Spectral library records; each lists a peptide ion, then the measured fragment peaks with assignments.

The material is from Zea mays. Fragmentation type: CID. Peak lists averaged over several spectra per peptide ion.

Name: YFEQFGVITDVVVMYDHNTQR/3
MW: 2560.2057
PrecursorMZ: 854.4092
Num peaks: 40
283.138 29 a2
311.134 26 b2
404.223 9 y3
440.174 27 b3
515.254 9
533.226 12
568.234 42 b4
658.820 10
659.310 9
687.311 15 a5
708.679 10
715.300 59 b5
745.680 10
764.308 9
770.342 12 y6
773.323 14
789.364 9 y13²⁺
789.859 25
818.761 14
819.097 36
839.452 15
845.905 38 y14²⁺
846.405 43 y14²⁺ isotope
848.401 14 p-H2O³⁺
871.388 17 b7
872.395 23
895.437 15 y15²⁺
895.931 27 y15²⁺ isotope
923.950 72 y16²⁺
924.449 100 y16²⁺ isotope
933.405 17 y7
997.484 63 y17²⁺
1013.510 10
1048.571 10
1053.506 12
1061.512 36 y18²⁺
1064.431 13
1064.462 17
1126.021 31 y19²⁺
1126.535 51 y19²⁺ isotope
ID confidence: near certain, 99%

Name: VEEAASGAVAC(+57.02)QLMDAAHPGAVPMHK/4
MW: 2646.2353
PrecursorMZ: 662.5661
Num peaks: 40
358.160 16 b3
429.188 19 b4
498.214 24
512.256 39 y4
562.303 22
586.271 25
588.261 21 y16³⁺
615.801 31 y12²⁺
616.292 29 a7
639.283 20
644.281 41 b7
674.277 17
681.317 81 y13²⁺
681.817 81 y13²⁺ isotope
694.361 32
697.308 16 b8-H2O
700.318 14
703.993 30
715.315 100 b8
728.847 17 y14-H2O²⁺
737.857 59 y14²⁺
765.394 40
768.336 19
772.025 17
786.342 23
793.376 30 y15-NH3²⁺
796.374 22 b9-H2O
801.889 42 y15²⁺
814.383 40 b9
817.369 18
836.435 84 y8
838.431 16
852.408 15
881.900 54 y16²⁺
885.422 22 b10
917.419 59 y17²⁺
966.949 16 y18²⁺
973.491 26 y9
995.480 46
1003.467 18
ID confidence: near certain, 99%